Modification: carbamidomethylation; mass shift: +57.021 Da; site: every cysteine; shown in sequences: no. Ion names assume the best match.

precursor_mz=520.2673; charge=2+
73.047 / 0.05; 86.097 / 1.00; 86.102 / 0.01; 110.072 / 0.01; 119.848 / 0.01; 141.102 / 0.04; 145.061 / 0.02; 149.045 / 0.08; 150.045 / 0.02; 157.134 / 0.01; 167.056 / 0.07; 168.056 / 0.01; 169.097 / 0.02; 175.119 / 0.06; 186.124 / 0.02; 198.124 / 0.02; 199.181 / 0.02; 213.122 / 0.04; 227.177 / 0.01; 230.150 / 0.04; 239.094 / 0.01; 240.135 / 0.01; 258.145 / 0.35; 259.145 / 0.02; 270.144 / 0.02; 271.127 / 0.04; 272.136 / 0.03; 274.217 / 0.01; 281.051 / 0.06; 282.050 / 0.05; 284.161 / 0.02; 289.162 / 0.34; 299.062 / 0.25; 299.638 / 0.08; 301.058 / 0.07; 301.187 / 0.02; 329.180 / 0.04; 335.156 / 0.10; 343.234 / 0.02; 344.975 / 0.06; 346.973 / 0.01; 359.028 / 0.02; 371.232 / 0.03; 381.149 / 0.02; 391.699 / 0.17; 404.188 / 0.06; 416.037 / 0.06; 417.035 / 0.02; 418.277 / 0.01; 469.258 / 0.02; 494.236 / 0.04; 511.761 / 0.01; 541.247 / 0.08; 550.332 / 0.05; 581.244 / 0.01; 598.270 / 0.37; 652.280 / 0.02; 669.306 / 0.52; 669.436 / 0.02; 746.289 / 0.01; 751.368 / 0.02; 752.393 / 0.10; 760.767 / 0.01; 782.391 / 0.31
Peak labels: 86.097 (L/I immonium) | 110.072 (H immonium) | 145.061 (b_2) | 175.119 (y_1) | 199.181 (int IL-CO) | 227.177 (int IL) | 230.150 (a_3) | 240.135 (b_3-H2O) | 258.145 (b_3) | 272.136 (y_2-NH3) | 289.162 (y_2) | 299.638 (y_5²⁺) | 335.156 (y_6²⁺) | 343.234 (a_4) | 371.232 (b_4) | 381.149 (int AGHD) | 391.699 (y_7²⁺) | 404.188 (y_3) | 541.247 (y_4) | 581.244 (y_5-NH3) | 598.270 (y_5) | 652.280 (y_6-NH3) | 669.306 (y_6) | 751.368 (b_8) | 782.391 (y_7)
Best candidate: SGILAGHDNR
Confidence: 0.99
Modified residues: none
Formula: C42H70N16O15
Precursor error: -0.6 ppm
Share of listed intensity explained: 72%
Cleavages seen: 8 of 9
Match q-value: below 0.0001
Stretches of unproven order: S1-G2

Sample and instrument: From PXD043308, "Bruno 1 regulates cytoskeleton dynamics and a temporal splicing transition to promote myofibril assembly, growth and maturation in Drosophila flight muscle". The sample originates from Drosophila melanogaster. The digest was prepared with trypsin. MS instrument: Q Exactive HF | fragmentation: HCD.